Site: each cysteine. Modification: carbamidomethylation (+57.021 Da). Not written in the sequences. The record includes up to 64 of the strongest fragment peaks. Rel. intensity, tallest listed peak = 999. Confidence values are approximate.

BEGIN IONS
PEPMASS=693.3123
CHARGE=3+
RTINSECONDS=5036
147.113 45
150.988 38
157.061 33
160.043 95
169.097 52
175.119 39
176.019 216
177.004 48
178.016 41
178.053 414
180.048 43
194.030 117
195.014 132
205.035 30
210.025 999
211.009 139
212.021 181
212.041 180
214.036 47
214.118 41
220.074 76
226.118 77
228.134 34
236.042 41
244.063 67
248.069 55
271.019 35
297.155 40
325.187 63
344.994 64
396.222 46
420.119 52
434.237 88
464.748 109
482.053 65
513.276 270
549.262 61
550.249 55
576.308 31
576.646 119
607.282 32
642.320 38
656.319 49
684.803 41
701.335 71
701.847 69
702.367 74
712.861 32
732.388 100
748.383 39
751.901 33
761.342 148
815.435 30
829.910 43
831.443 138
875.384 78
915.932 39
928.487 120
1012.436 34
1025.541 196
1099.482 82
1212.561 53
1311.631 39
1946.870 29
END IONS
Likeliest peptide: CSGDYAIVISHNPDN(deam)GTTR
Est. probability: 0.99
Competing matches: none
Formula: C85H132N26O33S
Backbone bonds with an ion: 13 of 18
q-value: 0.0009
Precursor neutral mass: 2076.915 Da
Order not fixed by the main ion series: C1-S2, G3-D4, P13-D14, G16-T18
Fragment ions: 175.12 = y1; 220.07 = a2; 248.07 = b2; 420.12 = b4; 434.24 = y4; 549.26 = y5; 656.32 = y12^2; 712.86 = y13^2; 748.38 = y14^2; 761.34 = y7; 829.91 = y15^2; 875.38 = y8; 915.93 = y17^2; 1012.44 = y9; 1099.48 = y10; 1212.56 = y11; 1311.63 = y12

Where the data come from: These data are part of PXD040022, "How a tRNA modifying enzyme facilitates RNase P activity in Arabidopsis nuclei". Derived from Nicotiana benthamiana. Experimental condition: material: leaves; extract: immunoprecipitation. The digesting enzyme was trypsin. The spectra were recorded on Q Exactive.